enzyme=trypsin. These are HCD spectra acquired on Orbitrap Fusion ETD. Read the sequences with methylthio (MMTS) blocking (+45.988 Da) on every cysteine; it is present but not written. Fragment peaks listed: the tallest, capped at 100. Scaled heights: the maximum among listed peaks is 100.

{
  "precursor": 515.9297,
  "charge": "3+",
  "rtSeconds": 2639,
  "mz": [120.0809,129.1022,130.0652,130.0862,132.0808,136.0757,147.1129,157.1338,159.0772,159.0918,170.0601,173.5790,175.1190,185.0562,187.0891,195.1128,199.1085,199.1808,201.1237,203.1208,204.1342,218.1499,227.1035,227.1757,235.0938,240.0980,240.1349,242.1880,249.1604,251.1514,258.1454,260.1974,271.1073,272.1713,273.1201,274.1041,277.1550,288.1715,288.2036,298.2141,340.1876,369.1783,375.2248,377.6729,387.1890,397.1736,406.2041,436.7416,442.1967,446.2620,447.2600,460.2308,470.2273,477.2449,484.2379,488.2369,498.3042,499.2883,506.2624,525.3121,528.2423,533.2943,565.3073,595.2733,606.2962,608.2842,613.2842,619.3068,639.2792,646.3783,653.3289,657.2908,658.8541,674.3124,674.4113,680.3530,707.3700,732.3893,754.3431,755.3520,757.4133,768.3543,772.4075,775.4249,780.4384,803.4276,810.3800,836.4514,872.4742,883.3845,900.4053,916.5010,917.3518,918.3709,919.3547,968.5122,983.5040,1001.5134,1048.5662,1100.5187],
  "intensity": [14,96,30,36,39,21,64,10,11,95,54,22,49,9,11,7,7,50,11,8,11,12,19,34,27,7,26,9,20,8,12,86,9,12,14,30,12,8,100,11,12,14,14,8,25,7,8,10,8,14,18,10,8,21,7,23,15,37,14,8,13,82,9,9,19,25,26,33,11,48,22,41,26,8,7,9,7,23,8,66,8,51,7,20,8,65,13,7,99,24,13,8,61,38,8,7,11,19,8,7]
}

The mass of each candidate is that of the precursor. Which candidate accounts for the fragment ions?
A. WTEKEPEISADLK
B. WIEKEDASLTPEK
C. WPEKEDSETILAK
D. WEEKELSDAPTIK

A, namely WTEKEPEISADLK. Matched b and y ions per candidate: 15 for A, 2 for B, 5 for C and 3 for D.

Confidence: 99%
Explained peaks:
m/z 129.1022: y_1-H2O
m/z 130.0862: y_1-NH3
m/z 147.1129: y_1
m/z 159.0918: immonium W
m/z 242.1880: y_2-H2O
m/z 258.1454: y_5-H2O^2
m/z 260.1974: y_2
m/z 274.1041: SAD internal
m/z 340.1876: PEI internal
m/z 369.1783: EKE-H2O internal
m/z 375.2248: y_3
m/z 377.6729: b_6-NH3^2
m/z 387.1890: EKE internal
m/z 436.7416: y_8^2
m/z 442.1967: b_7-NH3^2
m/z 446.2620: y_4
m/z 484.2379: EKEP internal
m/z 488.2369: TEKE internal
m/z 528.2423: b_4-NH3
m/z 533.2943: y_5
m/z 565.3073: y_10^2
m/z 613.2842: PEISAD internal
m/z 646.3783: y_6
m/z 657.2908: b_5-NH3
m/z 674.3124: b_5
m/z 680.3530: y_12^2
m/z 754.3431: b_6-NH3
m/z 757.4133: y_7-H2O
m/z 775.4249: y_7
m/z 872.4742: y_8
m/z 883.3845: b_7-NH3
m/z 900.4053: b_7
m/z 983.5040: y_9-H2O
m/z 1001.5134: y_9
m/z 1100.5187: b_9